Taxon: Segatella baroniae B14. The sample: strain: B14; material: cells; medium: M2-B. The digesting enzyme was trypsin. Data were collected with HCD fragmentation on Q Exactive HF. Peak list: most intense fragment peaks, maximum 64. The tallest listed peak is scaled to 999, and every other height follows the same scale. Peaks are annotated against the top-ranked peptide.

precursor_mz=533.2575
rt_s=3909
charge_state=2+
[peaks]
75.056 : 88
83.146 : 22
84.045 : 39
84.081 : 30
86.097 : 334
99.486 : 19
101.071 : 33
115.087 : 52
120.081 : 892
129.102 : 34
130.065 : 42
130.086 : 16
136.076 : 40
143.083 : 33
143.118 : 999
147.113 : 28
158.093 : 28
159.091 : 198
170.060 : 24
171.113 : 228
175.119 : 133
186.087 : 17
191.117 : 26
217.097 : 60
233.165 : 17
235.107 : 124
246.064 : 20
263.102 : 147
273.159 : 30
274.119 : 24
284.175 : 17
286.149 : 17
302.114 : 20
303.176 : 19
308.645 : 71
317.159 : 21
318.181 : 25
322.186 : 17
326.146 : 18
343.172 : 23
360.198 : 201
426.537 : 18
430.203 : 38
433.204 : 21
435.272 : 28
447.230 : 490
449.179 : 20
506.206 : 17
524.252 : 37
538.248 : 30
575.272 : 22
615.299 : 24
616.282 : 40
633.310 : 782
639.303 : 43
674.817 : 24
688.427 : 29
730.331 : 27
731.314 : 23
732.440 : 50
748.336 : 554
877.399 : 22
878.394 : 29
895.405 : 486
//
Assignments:
175.119 → y1
303.176 → y2
360.198 → y3
447.230 → y4
633.310 → y5
317.159 → y5^2
748.336 → y6
895.405 → y7
171.113 → b2
318.181 → b3
433.204 → b4
158.093 → y1-17
286.149 → y2-17
343.172 → y3-17
430.203 → y4-17
615.299 → y5-18
616.282 → y5-17
308.645 → y5-17^2
730.331 → y6-18
731.314 → y6-17
877.399 → y7-18
143.118 → a2
524.252 → parent-18^2
186.087 → int GQ
235.107 → int FD-28
263.102 → int FD
274.119 → int WS
302.114 → int DW
449.179 → int FDW
84.045 → Imm-Q-17
86.097 → Imm-L/I
101.071 → Imm-Q
120.081 → Imm-F
159.091 → Imm-W
Interpretation: GIFDWSGQR, 99%
Elemental formula: C48H68N14O14
Calculated monoisotopic mass: 1064.5039 Da
Share of listed intensity explained: 87%
Cleavages seen: 7 of 8
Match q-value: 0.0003
Observed mass: 1064.500 Da